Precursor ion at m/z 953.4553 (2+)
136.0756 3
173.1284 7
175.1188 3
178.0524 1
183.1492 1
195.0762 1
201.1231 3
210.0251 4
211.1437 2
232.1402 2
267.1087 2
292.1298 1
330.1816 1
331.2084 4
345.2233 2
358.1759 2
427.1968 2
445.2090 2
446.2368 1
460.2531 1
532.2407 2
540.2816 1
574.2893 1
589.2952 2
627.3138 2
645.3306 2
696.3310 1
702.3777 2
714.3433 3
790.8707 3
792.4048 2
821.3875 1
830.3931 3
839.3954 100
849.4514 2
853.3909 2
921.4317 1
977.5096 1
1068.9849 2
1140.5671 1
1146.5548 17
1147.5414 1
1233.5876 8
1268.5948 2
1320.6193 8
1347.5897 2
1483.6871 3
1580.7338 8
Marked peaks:
ion	m/z
imm(Y)	136.08
y1	175.12
a2	201.12
y2	232.14
y3	331.21
int PPY	358.18
int SPPY	445.21
y4	446.24
int PPYSS	532.24
y5	574.29
y6	645.33
y14^2+	790.87
y7	792.40
y15-H2O^2+	830.39
y15^2+	839.40
y10	1146.55
y11	1233.59
y12	1320.62
y13	1483.69
y14	1580.73
Proposed sequence: (+27.99)-LSPPYSSPQEFAQDVGR (55%); alternatively LS(+27.99)PPYSSPQEFAQDVGR (35%)
Positional isomers that this scan does not fully resolve.
Protein match: Transcription intermediary factor 1-beta (TRIM28, Q13263)
Residues: 751-767
Protein's organism: Homo sapiens
Neutral mass: 1904.896 Da

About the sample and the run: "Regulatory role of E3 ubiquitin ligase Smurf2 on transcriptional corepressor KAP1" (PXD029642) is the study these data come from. The biological material was derived from Homo sapiens. Digestion was done with trypsin. Acquired on Q Exactive with HCD.